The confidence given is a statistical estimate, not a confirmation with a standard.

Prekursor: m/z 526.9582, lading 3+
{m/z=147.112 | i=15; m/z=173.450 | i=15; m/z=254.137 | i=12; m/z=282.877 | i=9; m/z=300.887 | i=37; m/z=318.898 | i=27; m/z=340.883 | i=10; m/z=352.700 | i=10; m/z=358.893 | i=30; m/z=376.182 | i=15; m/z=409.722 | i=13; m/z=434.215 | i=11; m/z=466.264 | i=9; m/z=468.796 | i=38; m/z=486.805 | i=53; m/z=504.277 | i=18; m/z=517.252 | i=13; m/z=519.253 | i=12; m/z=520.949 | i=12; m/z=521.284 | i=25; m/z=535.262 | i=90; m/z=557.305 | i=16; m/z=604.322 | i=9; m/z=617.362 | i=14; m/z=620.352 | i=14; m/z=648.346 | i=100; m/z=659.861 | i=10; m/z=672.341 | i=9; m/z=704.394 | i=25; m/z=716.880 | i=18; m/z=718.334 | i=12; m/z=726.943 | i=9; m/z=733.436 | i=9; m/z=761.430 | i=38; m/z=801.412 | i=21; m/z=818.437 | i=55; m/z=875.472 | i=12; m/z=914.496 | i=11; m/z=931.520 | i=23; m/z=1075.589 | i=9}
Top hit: RYNTLLNSLKNDK
Confidence: almost certain, 99%
Mods: none
Formula: C68H115N21O22
Precursor mass error: +0.1 ppm
Bond coverage: 9 of 12
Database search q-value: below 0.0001
From protein: Rubrerythrin (ABID13_001890, A0A3E2VDS5)
Position in protein: 122-134
Taxon: Enterocloster citroniae
Measured neutral mass: 1577.853 Da
Peak identities: 147.112 [y1], 352.700 [y6^2+], 376.182 [y3], 409.722 [y7^2+], 434.215 [b3], 466.264 [y8^2+], 504.277 [y4], 517.252 [b4-18], 520.949 [prec-18^3+], 521.284 [prec-17^3+], 535.262 [b4], 617.362 [y5], 620.352 [a5], 648.346 [b5], 704.394 [y6], 716.880 [b12^2+], 733.436 [a6], 761.430 [b6], 801.412 [y7-17], 818.437 [y7], 875.472 [b7], 914.496 [y8-17], 931.520 [y8], 1075.589 [b9]

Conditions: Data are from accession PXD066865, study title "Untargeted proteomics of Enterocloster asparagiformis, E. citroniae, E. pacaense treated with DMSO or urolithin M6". Sample details: material: cell lysate; treatment: vehicle (DMSO); time: 4 h. Peptides were produced with trypsin as the protease. The instrument was Orbitrap Fusion.